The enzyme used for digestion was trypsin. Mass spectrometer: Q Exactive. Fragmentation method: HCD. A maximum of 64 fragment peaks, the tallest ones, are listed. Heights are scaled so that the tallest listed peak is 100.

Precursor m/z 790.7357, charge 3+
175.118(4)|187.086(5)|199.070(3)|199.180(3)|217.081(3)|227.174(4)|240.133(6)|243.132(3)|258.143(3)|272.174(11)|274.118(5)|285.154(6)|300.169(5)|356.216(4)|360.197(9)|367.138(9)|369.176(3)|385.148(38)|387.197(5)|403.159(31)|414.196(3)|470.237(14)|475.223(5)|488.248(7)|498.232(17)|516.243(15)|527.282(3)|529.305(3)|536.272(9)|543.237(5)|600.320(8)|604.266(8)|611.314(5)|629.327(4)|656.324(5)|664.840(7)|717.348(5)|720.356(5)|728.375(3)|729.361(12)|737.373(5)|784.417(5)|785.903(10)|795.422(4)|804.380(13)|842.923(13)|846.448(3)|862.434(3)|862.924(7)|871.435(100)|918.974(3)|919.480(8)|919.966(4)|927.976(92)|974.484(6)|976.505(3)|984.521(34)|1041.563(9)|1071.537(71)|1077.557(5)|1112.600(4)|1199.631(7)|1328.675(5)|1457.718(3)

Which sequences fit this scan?
ESWILGNLEEKPGLSIEDNAR
Confidence: 0.99

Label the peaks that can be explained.
y1 175.12, b2-H2O 199.07, int(IL-CO) 199.18, b2 217.08, int(IL) 227.17, int(EK-H2O) 240.13, int(LE) 243.13, int(EK) 258.14, int(WI-CO) 272.17, int(SW) 274.12, int(LGN) 285.15, int(WI) 300.17, y3 360.20, b3-H2O 385.15, int(SWI) 387.20, b3 403.16, int(GNLE) 414.20, y4 475.22, a4 488.25, b4-H2O 498.23, b4 516.24, y10²⁺ 536.27, y11²⁺ 600.32, y5 604.27, b5-H2O 611.31, b5 629.33, y12-NH3²⁺ 656.32, y12²⁺ 664.84, y6 717.35, y13-H2O²⁺ 720.36, y13²⁺ 729.36, y14²⁺ 785.90, y7 804.38, y15²⁺ 842.92, y16-H2O²⁺ 862.43, y16-NH3²⁺ 862.92, y16²⁺ 871.44, y17-H2O²⁺ 918.97, y17²⁺ 927.98, y9 974.48, y18²⁺ 984.52, y10 1071.54, y19²⁺ 1077.56, y11 1199.63, y12 1328.68, y13 1457.72